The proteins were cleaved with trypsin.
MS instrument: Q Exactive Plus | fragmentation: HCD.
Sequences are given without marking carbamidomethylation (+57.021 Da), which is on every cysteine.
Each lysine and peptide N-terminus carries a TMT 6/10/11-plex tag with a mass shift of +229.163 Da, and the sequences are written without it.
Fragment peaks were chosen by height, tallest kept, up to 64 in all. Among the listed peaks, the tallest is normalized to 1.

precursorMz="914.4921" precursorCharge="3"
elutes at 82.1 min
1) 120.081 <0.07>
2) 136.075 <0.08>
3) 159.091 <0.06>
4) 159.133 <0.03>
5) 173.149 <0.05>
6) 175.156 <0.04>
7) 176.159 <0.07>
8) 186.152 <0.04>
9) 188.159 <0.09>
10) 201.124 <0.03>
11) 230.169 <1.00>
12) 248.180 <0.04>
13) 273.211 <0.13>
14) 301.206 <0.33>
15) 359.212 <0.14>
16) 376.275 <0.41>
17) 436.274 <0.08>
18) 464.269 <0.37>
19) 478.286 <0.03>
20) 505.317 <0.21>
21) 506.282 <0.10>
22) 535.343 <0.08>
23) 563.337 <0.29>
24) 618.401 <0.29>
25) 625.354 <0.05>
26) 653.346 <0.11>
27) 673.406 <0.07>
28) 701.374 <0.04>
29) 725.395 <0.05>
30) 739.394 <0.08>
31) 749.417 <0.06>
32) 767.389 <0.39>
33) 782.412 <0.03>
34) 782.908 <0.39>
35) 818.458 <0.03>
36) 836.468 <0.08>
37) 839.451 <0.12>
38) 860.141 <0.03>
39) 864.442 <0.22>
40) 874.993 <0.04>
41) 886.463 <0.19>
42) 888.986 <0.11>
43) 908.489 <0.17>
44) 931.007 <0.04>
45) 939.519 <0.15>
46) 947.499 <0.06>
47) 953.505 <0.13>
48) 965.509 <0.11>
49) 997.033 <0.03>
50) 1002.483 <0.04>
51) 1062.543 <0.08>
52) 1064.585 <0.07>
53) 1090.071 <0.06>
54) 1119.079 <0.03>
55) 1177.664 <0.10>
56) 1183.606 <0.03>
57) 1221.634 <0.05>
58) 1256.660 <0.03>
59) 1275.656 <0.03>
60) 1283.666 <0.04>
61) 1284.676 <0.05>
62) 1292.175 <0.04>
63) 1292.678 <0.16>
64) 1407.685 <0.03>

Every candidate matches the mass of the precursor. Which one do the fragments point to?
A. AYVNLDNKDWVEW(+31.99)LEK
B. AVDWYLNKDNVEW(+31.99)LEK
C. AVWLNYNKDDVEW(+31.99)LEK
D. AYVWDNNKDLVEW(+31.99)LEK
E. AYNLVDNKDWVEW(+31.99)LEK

D, sequence AYVWDNNKDLVEW(+31.99)LEK.

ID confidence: 0.90
Matched peaks: Imm-Y 136.075, Imm-W 159.091, cleaved tag 230.169, a1 273.211, b1 301.206, y1 376.275, a2 436.274, b2 464.269, y2 505.317, a3 535.343, b3 563.337, y3 618.401, internal DNNK 701.374, b8(2+) 725.395, b4 749.417, b9(2+) 782.908, y4-H2O 818.458, y4 836.468, b10(2+) 839.451, b5 864.442, b11(2+) 888.986, parent-H2O(3+) 908.489, y11-NH3(2+) 931.007, y11(2+) 939.519, y5-H2O 947.499, b12(2+) 953.505, y5 965.509, y12(2+) 997.033, b13(2+) 1062.543, y6 1064.585, y13(2+) 1090.071, b14(2+) 1119.079, y7 1177.664, b15(2+) 1183.606, y8-NH3 1275.656, y8 1292.678